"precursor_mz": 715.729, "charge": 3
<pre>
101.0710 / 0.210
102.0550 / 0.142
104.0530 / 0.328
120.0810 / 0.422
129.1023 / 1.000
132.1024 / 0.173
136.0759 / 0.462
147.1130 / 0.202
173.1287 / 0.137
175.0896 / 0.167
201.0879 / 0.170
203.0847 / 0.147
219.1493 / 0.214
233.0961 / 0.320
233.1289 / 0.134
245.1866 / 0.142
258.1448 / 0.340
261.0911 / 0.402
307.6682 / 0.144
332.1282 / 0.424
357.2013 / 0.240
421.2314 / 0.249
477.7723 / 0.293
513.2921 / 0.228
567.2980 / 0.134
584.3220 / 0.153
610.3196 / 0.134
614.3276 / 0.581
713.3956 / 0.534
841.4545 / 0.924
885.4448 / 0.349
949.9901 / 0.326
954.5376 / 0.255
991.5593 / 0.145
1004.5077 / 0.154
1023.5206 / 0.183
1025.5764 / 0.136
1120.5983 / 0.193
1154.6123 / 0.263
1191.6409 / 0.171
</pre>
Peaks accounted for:
132.10,y_1 +L
245.19,y_2 +L
991.56,y_8
1120.60,y_9 +E
1191.64,y_10 +A
614.33,b_7
307.67,b_7 2+
713.40,b_8 +V
357.20,b_8 2+
841.45,b_9 +Q
421.23,b_9 2+
954.54,b_10 +I
477.77,b_10 2+
1025.58,b_11 +A
513.29,b_11 2+
1154.61,b_12 +E
120.08,b_3-H2O 2+
201.09,int AE
101.07,immonium Q
102.06,immonium E
136.08,immonium Y
Best match: KGAATNAVQIAEYLNNNKLL (0.90)
Calculated monoisotopic mass: 2144.1590 Da
Intensity explained: 54%
Bonds covered: 8 of 19
Precursor neutral mass: 2144.165 Da
Order not shown by the fragments: K1-A7, Y13-K18

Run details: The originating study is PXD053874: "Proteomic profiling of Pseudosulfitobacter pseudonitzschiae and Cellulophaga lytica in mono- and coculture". Organisms in this study: Cellulophaga lytica and Pseudosulfitobacter pseudonitzschiae. Sample details: material: cells from agar colonies; medium: RMAR agar (1.2% agar). Protease for the digest: trypsin. Setup: Orbitrap Exploris 480, HCD.